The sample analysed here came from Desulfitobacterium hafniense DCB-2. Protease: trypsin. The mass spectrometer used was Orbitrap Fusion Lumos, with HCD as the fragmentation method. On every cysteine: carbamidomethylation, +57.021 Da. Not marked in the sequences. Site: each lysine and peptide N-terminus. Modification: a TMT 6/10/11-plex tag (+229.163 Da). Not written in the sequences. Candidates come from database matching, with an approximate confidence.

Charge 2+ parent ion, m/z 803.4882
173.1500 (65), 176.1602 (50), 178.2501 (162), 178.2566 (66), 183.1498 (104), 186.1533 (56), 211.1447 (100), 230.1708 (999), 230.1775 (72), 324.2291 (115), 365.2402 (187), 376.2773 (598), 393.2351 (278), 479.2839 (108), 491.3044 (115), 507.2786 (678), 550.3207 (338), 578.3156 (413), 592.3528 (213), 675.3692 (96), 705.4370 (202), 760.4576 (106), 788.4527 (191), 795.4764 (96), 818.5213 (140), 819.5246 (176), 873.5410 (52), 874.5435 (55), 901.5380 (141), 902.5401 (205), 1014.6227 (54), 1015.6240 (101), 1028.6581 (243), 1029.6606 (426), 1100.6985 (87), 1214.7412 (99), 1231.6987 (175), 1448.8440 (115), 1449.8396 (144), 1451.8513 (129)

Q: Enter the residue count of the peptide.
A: Its length is 10 residues.

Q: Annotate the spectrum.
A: 376.2773 y1 +K, 491.3044 y2 +D, 592.3528 y3 +T, 705.4370 y4 +L, 818.5213 y5 +L, 1028.6581 y7 +PI, 393.2351 b1 +Y, 507.2786 b2 +N, 578.3156 b3 +A, 675.3692 b4 +P, 788.4527 b5 +I, 901.5380 b6 +L, 1014.6227 b7 +L, 365.2402 a1, 479.2839 a2, 550.3207 a3, 760.4576 a5, 873.5410 a6, 183.1498 int PI-CO, 211.1447 int PI, 324.2291 int PIL, 230.1708 cleaved tag, 874.5435 a6 isotope

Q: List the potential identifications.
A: YNAPILLTDK
How sure: confident, 99%

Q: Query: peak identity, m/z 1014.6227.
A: The peak at m/z 1014.6227 belongs to b7, i.e. the first 7 residues (YNAPILL), charge 1+.

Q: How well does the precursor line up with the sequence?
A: Calc. m/z 803.4844, error +4.7 ppm.

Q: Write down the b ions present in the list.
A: b1, b2, b3, b4, b5, b6 and b7.

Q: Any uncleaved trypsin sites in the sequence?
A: Missed cleavages: none.